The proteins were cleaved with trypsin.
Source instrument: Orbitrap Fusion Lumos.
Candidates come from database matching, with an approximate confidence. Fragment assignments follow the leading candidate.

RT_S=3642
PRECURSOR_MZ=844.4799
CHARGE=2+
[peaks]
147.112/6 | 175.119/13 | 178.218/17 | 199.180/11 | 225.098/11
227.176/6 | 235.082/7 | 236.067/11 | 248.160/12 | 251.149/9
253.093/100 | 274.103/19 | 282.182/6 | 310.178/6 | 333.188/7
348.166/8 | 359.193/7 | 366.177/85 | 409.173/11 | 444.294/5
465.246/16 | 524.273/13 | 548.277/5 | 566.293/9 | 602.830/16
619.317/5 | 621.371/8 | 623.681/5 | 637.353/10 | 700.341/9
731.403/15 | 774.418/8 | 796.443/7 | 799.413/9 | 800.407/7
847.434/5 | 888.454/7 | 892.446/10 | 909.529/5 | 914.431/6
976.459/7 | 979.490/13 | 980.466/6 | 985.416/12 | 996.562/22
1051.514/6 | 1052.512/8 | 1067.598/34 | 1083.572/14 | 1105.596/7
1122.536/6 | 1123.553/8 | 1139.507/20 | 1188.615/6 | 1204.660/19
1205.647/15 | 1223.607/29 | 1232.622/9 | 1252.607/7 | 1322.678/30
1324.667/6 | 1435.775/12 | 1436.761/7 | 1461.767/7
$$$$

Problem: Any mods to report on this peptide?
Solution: None.

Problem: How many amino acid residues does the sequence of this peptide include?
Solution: It has 16 residues.

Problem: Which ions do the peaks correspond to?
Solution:
- y1, 175.119
- a2, 199.180
- b2, 227.176
- y3, 333.188
- y11++, 602.830
- b6, 621.371
- y14++, 731.403
- y7, 796.443
- y8, 909.529
- y9, 996.562
- y10, 1067.598
- y11, 1204.660

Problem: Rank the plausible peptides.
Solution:
1. LISGLHASINVHLSAR (confident, 99%)
Probable second peptide in the scan: DHLVTAYNHLFETK, charge 2, m/z 844.42; its peaks: y1 147.112, y2 248.160, b2 253.093, b3 366.177, b4 465.246, y4 524.273, b5 566.293, y5 637.353, y6 774.418, y7 888.454, y10 1223.607, y11 1322.678